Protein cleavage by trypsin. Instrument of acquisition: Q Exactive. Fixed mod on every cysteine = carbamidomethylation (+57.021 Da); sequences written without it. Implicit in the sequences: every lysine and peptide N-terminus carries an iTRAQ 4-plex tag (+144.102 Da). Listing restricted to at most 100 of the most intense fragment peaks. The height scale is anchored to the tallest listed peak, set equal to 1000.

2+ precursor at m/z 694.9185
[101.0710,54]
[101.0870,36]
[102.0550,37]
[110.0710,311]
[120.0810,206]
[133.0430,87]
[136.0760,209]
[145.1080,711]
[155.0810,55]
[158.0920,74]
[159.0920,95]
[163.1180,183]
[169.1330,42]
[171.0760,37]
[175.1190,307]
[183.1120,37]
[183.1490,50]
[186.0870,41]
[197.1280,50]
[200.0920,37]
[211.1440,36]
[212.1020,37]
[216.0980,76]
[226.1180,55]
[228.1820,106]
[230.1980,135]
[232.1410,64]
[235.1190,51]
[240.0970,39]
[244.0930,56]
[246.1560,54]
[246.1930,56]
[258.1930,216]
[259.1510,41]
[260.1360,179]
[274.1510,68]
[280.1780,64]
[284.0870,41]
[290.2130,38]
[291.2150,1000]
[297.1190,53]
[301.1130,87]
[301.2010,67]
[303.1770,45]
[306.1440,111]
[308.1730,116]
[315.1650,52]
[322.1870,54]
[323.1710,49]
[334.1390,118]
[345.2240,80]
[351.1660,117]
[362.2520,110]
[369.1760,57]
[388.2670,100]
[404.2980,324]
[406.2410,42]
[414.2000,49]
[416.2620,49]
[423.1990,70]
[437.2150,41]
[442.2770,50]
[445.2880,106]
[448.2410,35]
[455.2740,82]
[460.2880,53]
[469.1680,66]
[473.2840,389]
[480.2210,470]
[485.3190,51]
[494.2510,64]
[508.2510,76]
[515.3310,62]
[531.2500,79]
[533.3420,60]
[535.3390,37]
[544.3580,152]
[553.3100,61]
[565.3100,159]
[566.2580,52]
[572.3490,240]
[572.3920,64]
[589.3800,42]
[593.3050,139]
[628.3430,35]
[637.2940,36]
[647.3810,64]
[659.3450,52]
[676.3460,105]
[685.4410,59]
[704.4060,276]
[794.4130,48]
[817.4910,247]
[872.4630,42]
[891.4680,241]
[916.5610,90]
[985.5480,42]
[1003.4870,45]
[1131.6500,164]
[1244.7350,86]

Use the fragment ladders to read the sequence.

The precursor ion at m/z 694.9185 carries charge 2+, so its neutral mass is 1387.822 Da.

y series, C-terminal end first, starting from the mass of water plus a proton (19.018):
y1 291.2150: +272.1972 = K(+144.10)
y2 404.2980: +113.0830 = L/I
y3 533.3420: +129.0440 = E
y4 647.3810: +114.0390 = N
y5 704.4060: +57.0250 = G
y6 817.4910: +113.0850 = L/I
y7 916.5610: +99.0700 = V
y9 1131.6500: +215.0890 = a gap, perhaps N + T, or Q + S
From the last y ion to the whole peptide (MH+): 257.18 = L/I with the terminal +144.10

Beginning at a proton (1.007), read the b ions from the N-terminus:
b1 258.1930: +257.1857 = L/I with the terminal +144.10
b2 345.2240: +87.0310 = S
b3 473.2840: +128.0600 = Q
b4 572.3490: +99.0650 = V
b5 685.4410: +113.0920 = L/I
b? 985.5480: +300.1070 = a gap, perhaps H + Y, or N + W
Mass difference, last b ion to MH+ minus H2O: 385.27 = a gap, perhaps K(+144.10) + L/I

Peptide matched to the spectrum: ISQVLGNEIK, computed mass 1387.828 Da. These steps cannot tell L from I.

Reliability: 99%
Annotation:
Q immonium	101.0710
E immonium	102.0550
tag ion	145.1080
a1	230.1980
b1	258.1930
y1	291.2150
int. GNE	301.1130
int. SQV	315.1650
b2	345.2240
y2	404.2980
int. LGNE	414.2000
a3	445.2880
b3-H2O	455.2740
b3	473.2840
y3-H2O	515.3310
y3	533.3420
a4	544.3580
b4	572.3490
y4	647.3810
b5	685.4410
y5	704.4060
y6	817.4910
y7	916.5610
b8	985.5480
y9	1131.6500